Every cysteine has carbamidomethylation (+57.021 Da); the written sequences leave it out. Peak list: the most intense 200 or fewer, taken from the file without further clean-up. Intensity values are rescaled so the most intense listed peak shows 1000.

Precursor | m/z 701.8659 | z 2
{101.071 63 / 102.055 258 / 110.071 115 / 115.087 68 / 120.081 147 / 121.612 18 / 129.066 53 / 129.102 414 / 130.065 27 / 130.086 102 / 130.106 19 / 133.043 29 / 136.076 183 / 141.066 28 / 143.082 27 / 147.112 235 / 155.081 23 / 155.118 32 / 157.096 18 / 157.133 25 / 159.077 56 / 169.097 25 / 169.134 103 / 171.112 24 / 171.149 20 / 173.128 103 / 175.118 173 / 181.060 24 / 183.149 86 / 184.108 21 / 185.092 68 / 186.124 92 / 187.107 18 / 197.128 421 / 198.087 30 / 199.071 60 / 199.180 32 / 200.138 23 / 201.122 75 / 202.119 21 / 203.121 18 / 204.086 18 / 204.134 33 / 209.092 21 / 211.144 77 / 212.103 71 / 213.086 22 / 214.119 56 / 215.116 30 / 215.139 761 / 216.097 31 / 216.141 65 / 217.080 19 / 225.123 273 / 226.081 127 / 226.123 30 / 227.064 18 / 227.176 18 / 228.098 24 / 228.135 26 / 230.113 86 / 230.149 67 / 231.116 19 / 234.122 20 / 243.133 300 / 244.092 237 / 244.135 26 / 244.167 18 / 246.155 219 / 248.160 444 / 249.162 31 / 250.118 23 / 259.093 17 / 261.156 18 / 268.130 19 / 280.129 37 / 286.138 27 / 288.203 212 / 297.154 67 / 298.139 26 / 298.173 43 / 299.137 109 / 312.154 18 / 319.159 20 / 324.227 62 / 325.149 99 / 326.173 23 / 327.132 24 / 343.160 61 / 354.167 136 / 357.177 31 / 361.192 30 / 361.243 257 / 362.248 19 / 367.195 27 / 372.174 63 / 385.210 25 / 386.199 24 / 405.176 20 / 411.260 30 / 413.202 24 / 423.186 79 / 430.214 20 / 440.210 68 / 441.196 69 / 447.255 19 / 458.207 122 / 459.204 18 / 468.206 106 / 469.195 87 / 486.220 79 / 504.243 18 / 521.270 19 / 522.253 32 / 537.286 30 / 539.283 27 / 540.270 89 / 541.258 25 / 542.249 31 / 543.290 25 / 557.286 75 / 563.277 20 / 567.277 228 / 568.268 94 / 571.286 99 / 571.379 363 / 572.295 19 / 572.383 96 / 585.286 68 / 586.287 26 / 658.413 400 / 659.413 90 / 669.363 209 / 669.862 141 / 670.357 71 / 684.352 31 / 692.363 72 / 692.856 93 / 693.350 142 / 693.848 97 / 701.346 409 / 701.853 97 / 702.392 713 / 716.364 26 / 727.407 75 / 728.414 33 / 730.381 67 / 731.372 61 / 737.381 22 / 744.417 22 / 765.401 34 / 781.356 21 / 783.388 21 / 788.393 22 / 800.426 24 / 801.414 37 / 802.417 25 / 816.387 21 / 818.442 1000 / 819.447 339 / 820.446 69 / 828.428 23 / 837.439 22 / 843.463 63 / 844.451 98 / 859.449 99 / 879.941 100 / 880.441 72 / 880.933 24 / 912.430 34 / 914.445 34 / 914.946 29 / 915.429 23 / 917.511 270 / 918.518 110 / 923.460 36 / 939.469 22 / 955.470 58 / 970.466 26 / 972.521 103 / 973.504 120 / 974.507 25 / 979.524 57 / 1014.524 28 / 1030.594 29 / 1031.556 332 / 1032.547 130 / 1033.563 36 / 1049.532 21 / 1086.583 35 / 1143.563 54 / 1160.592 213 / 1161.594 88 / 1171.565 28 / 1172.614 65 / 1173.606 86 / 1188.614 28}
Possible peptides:
1) ELENVCSPIITK - almost certain
Modified residues: only the fixed ones; Molecular formula: C60H103N15O21S; Calculated monoisotopic mass: 1401.7174 Da; Precursor mass error: -0.1 ppm; Intensity explained: 53%; Bonds covered: 9 of 11; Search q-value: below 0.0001; From protein: Heat shock 70 kDa protein cognate 4 (100120280, A0A7M7GD64); Position in protein: 598-609; Taxon: Nasonia vitripennis; Neutral mass: 1401.717 Da; Order not fixed by the main ion series: E1-L2, P8-I9
Ion assignments: 147.11 (y1), 248.16 (y2), 361.24 (y3), 571.38 (y5), 658.41 (y6), 818.44 (y7), 917.51 (y8), 1031.56 (y9), 1160.59 (y10), 243.13 (b2), 372.17 (b3), 486.22 (b4), 585.29 (b5), 129.10 (y1-H2O), 130.09 (y1-NH3), 230.15 (y2-H2O), 800.43 (y7-H2O), 801.41 (y7-NH3), 1014.52 (y9-NH3), 1143.56 (y10-NH3), 225.12 (b2-H2O), 354.17 (b3-H2O), 468.21 (b4-H2O), 469.20 (b4-NH3), 567.28 (b5-H2O), 102.06 (a1), 215.14 (a2), 692.86 (precursor-H2O(2+)), 693.35 (precursor-NH3(2+)), 157.10 (internal SP-CO), 183.15 (internal PI-CO), 185.09 (internal SP), 186.12 (internal NV-CO), 199.18 (internal II-CO), 211.14 (internal PI), 214.12 (internal NV), 216.10 (internal EN-CO), 226.08 (internal EN-H2O), 227.18 (internal II), 244.09 (internal EN), 298.17 (internal SPI), 324.23 (internal PII), 325.15 (internal ENV-H2O), 343.16 (internal ENV), 357.18 (internal LEN), 411.26 (internal SPII), 458.21 (internal CSPI), 133.04 (imm(C(cam))), 130.11 (y1-H2O iso1), 216.14 (a2 iso1), 244.14 (b2 iso1), 249.16 (y2 iso1), 362.25 (y3 iso1), 572.38 (y5 iso1), 586.29 (b5 iso1), 659.41 (y6 iso1), 693.85 (precursor-NH3(2+) iso1), 802.42 (y7-NH3 iso1), 819.45 (y7 iso1), 820.45 (y7 iso2), 918.52 (y8 iso1), 1161.59 (y10 iso1)
Likely co-fragmented peptide: DGTPVASGTFSEDGSFVKDGK (3+, m/z 701.00): 204.13 (y2), 319.16 (y3), 447.26 (y4), 541.26 (b6), 837.44 (y8)

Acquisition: Source species: Nasonia vitripennis. enzyme=trypsin. The instrument in this experiment was Q Exactive HF.